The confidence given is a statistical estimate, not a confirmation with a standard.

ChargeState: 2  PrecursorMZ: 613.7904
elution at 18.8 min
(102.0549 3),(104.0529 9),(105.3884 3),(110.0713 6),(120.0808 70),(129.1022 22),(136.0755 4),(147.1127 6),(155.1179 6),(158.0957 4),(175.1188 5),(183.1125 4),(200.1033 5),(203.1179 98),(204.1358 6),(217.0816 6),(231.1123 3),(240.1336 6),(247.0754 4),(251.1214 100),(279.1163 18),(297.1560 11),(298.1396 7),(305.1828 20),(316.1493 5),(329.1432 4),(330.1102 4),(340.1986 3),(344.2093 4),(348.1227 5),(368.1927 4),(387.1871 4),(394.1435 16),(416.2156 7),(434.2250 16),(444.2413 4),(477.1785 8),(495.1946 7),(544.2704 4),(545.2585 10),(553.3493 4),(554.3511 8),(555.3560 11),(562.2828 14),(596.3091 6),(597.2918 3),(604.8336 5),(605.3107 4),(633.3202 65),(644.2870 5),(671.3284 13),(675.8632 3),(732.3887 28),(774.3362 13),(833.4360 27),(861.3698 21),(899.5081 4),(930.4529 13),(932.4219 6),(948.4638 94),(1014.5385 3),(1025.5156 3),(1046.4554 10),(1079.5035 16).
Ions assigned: 102.0549 (Imm-E), 104.0529 (Imm-M), 120.0808 (Imm-F), 129.1022 (y1-H2O), 147.1127 (y1), 200.1033 (int AQ), 204.1358 (y2), 217.0816 (int DT), 247.0754 (int MD), 251.1214 (a2), 279.1163 (b2), 298.1396 (int DTV-H2O), 305.1828 (y3), 316.1493 (int DTV), 329.1432 (int AQE), 330.1102 (int MDT-H2O), 348.1227 (int MDT), 387.1871 (int DTVA), 394.1435 (b3), 416.2156 (y4-H2O), 434.2250 (y4), 477.1785 (b4-H2O), 495.1946 (b4), 544.2704 (y5-H2O), 545.2585 (y5-NH3), 562.2828 (y5), 633.3202 (y6), 732.3887 (y7), 833.4360 (y8), 930.4529 (y9-H2O), 948.4638 (y9), 1079.5035 (y10)
Assignment: FMDTVAQETGK
Assignment confidence: near certain
Monoisotopic mass: 1225.5649 Da | Precursor mass error: +1.1 ppm | Share of listed intensity explained: 68% | Bond coverage: 10 of 10 | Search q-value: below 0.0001 | Source protein: Pyridoxal phosphate homeostasis protein (Amuc_1763, B2UMM5) | Organism: Akkermansia muciniphila | Observed mass: 1225.566 Da | Order taken from the database: none

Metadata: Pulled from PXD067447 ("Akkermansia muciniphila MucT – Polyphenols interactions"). The sample was prepared from Akkermansia muciniphila ATCC BAA-835. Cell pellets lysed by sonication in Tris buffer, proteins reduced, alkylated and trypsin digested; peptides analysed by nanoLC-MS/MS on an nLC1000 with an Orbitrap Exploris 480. Proteins were proteolysed with trypsin. Instrument used: Orbitrap Exploris 480. Fragmentation used: HCD.